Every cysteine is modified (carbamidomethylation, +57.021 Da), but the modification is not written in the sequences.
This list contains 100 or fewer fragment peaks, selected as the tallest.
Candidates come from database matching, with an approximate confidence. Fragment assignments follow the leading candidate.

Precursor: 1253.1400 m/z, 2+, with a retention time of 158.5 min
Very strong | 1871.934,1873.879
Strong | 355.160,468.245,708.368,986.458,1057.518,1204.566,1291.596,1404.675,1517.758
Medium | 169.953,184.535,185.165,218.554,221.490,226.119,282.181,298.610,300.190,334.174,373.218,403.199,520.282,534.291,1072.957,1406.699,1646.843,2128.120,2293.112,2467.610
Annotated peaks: 1871.934: y(16), 1291.596: y(11), 708.368: y(6), 986.458: y(8), 1204.566: y(10), 468.245: internal PQEL, 355.160: internal PQE, 1517.758: y(13), 1404.675: y(12), 226.119: internal PQ, 282.181: b(3)-H2O, 373.218: y(3), 300.190: b(3), 185.165: a(2), 334.174: internal IGY, 520.282: y(4)
Rank 1: LVSIGYPQELLSFAYDSTFPTR isolated at M+1
Assignment confidence: 90%
Mods: none | Formula: C117H174N26O35 | Intensity explained: 68% | Bond coverage: 10 of 21 | Protein's organism: Homo sapiens | Neutral mass: 2504.265 Da (M+1 peak) | Residues whose order the peaks leave open: L1-S3, I4-Y6, P7-E9, F13-A14, Y15-D16, S17-T18, P20-R22

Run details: organism=Homo sapiens. Sample details: material: monocyte culture supernatant (secretome); method: SDS-PAGE in-gel digest, nanoLC-MS/MS Q Exactive HCD, label-free. The protease here was trypsin. The fragmentation method was HCD.